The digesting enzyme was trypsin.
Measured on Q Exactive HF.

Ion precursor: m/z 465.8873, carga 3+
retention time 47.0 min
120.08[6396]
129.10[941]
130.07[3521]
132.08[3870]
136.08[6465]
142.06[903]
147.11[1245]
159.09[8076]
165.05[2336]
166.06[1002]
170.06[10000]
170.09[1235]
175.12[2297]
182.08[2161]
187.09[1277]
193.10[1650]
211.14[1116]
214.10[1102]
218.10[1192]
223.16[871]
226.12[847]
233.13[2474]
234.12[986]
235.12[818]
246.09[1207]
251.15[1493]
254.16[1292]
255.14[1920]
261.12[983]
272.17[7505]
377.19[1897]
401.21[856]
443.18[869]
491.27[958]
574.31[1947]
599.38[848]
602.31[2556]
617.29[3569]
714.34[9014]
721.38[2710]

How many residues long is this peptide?
The peptide is 11 residues long.

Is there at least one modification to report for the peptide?
Negative.

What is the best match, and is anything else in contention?
WNMLHPSEEPR (0.99)

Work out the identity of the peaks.
m/z 175.12: y1 +R
m/z 272.17: y2 +P
m/z 401.21: y3 +E
m/z 617.29: y5 +SE
m/z 714.34: y6 +P
m/z 254.16: y2-H2O
m/z 255.14: y2-NH3
m/z 443.18: internal PSEE
m/z 159.09: W immonium

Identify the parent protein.
Pyruvate dehydrogenase E1 component (aceE, B4F0Y8, Proteus mirabilis), residues 776 to 786.